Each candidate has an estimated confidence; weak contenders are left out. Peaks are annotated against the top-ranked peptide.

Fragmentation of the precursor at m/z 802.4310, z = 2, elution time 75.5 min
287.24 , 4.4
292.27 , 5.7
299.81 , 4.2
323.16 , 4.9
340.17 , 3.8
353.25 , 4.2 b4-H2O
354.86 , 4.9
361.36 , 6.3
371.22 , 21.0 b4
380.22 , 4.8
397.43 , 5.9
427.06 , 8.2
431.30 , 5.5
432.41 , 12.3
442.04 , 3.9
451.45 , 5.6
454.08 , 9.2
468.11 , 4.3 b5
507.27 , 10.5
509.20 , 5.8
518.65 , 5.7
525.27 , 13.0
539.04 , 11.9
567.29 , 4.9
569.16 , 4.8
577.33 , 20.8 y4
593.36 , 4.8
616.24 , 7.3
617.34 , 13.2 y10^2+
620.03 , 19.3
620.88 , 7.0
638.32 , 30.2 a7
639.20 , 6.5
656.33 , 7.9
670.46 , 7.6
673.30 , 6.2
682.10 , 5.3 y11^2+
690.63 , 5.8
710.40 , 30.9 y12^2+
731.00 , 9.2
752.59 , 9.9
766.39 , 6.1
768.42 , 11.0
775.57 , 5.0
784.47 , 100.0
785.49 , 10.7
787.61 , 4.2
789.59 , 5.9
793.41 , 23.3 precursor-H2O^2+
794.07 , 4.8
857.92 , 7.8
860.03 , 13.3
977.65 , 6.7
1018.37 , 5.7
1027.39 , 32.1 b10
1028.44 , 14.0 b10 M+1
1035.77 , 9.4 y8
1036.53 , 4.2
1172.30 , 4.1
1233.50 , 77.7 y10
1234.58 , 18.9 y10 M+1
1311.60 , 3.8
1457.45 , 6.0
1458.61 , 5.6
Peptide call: ALGEPTPTFIPWFK (prob. 0.99)
Elemental formula: C80H114N16O19
Monoisotopic mass: 1602.8446 Da
From protein: Listeria/Bacterioides repeat-containing protein (SAMN02745229_03511, A0A1M6DFM6)
Location: 1432-1445
Taxon: Butyrivibrio fibrisolvens
Measured neutral mass: 1602.847 Da

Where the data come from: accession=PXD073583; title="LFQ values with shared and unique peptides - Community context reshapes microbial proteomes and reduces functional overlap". Sample conditions: medium: YCFA medium. The protease here was trypsin. Fragmentation by CID. Fragments were measured at unit resolution, so match them within 0.5 m/z.